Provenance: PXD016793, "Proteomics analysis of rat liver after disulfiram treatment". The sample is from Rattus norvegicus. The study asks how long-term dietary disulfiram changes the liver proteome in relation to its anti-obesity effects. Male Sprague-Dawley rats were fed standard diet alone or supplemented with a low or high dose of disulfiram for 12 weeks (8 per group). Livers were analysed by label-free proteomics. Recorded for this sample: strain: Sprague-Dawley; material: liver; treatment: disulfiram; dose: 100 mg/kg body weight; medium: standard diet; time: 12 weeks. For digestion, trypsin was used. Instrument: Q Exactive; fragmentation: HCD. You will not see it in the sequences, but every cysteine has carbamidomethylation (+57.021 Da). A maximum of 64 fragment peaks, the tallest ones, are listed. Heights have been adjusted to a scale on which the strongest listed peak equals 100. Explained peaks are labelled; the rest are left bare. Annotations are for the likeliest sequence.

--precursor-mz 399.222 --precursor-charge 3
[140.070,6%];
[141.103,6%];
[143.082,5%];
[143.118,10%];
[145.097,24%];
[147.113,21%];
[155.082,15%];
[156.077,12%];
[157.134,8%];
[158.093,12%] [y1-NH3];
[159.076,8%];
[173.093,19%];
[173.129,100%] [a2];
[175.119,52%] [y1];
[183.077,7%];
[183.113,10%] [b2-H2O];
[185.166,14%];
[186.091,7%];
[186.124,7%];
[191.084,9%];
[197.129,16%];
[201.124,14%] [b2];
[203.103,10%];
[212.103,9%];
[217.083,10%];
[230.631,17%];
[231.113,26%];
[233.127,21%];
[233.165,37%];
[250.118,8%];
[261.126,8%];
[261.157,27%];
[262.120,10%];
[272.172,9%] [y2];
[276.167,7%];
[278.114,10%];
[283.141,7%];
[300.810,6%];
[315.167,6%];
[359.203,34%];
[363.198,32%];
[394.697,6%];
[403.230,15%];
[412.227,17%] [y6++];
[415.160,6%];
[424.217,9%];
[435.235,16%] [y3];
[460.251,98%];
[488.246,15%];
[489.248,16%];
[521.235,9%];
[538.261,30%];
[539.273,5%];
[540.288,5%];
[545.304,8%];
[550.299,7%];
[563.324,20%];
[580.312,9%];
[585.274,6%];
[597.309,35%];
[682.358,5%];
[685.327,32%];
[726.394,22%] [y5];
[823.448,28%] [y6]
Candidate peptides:
1. TVTAPYKYPR, probability 0.99
Mods: none
Share of listed intensity explained: 26%
Stretches of unproven order: T1-V2, T3-A4, Y6-K7